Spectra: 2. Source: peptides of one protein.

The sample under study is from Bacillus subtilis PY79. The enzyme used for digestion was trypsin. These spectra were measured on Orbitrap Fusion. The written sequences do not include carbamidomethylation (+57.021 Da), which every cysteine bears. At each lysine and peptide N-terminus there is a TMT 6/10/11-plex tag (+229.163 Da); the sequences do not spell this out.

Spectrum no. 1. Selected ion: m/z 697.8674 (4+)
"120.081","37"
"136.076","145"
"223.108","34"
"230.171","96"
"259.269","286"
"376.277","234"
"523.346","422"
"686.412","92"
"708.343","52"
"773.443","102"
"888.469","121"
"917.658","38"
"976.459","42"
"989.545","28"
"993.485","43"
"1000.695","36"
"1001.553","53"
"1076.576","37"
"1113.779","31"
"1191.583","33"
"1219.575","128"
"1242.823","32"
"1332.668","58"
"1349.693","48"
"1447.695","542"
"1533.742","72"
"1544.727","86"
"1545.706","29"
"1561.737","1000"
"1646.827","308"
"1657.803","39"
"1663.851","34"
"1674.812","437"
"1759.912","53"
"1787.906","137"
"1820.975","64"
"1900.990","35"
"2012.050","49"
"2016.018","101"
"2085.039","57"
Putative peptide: EAYDREPELDNLLLDSYFK - confident
Peak annotations: y1 (376.277); y2 (523.346); y3 (686.412); y4 (773.443); y5 (888.469); y6 (1001.553); b4 (708.343); b6 (993.485); b8 (1219.575); b9 (1332.668); b10 (1447.695); b11 (1561.737); b12 (1674.812); b13 (1787.906); b14 (1900.990); b15 (2016.018); b6-NH3 (976.459); b12-NH3 (1657.803); b16-H2O (2085.039); a8 (1191.583); a11 (1533.742); a12 (1646.827); a13 (1759.912); immonium F (120.081); immonium Y (136.076); cleaved tag (230.171)

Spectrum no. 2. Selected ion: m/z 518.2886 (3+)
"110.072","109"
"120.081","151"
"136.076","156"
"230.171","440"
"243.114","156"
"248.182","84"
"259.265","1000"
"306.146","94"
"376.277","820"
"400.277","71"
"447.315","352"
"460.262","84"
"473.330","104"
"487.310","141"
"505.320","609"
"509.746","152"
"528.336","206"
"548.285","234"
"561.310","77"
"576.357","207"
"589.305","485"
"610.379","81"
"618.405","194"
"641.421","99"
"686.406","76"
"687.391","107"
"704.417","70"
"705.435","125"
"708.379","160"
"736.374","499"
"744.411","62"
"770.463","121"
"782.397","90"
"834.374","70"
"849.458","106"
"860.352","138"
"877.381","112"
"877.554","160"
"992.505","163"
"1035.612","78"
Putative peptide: TEEFLQEAK - probable
Peak annotations: y1 (376.277); y2 (447.315); y3 (576.357); y4 (704.417); b2 (460.262); b3 (589.305); b4 (736.374); b5 (849.458); y4-H2O (686.406); y4-NH3 (687.391); a3 (561.310); a4 (708.379); immonium F (120.081); cleaved tag (230.171)

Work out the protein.
6-phosphogluconate dehydrogenase, NADP(+)-dependent, decarboxylating (gndA, P80859).

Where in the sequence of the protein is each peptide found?
TEEFLQEAK (39-47), EAYDREPELDNLLLDSYFK (377-395).

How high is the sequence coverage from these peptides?
The protein has 469 residues and they cover 28 of them (6%).